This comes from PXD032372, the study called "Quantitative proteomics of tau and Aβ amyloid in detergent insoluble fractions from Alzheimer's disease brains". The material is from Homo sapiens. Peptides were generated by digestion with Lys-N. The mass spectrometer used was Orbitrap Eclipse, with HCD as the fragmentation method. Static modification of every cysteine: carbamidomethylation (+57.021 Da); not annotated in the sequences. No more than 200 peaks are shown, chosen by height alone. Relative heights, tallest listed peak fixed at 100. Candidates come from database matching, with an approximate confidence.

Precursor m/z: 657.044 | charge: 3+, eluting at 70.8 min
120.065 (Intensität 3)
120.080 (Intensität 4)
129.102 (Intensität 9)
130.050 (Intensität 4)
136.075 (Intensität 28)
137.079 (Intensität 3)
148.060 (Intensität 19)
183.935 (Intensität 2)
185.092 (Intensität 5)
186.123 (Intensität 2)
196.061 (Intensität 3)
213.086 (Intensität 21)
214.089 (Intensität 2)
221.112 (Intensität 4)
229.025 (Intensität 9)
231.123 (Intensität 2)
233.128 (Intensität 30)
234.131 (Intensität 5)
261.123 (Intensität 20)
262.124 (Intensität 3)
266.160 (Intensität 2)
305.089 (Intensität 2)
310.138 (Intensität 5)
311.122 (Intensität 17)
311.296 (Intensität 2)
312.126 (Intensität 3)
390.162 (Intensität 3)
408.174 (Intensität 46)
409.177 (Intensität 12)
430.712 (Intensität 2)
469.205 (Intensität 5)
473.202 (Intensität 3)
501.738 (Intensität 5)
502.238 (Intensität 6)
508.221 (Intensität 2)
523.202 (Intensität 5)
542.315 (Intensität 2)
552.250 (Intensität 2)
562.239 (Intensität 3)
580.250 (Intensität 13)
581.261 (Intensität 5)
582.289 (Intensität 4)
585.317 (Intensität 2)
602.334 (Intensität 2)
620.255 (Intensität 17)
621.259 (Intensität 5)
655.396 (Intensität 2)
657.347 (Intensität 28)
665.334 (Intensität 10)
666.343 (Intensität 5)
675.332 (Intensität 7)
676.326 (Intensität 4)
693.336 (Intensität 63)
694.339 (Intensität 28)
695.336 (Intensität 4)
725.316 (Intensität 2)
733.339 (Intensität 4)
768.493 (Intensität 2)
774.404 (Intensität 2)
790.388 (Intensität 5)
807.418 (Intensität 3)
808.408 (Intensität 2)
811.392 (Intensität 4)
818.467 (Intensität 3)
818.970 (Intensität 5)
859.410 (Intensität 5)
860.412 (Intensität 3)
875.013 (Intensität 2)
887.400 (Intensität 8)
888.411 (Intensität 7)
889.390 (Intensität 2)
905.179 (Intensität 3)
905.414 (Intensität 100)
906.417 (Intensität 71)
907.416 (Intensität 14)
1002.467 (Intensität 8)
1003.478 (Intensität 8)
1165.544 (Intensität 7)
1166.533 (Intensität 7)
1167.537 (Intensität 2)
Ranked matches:
1. KHIYLLPSGRINVSGLTT, probability 90%
Formula: C89H149N25O25 | Calculated mass: 1968.1156 Da | Taxon: Homo sapiens | Precursor neutral mass: 1968.110 Da | Order not fixed by the main ion series: K1-H2, I3-Y4, L6-G15
Marked peaks:
120.065 y1+
221.112 y2+
266.160 b2+
542.315 b4+
655.396 b5+
818.467 b15++
875.013 b16++
136.075 Y immonium
137.079 Y immonium isotope
818.970 b15++ isotope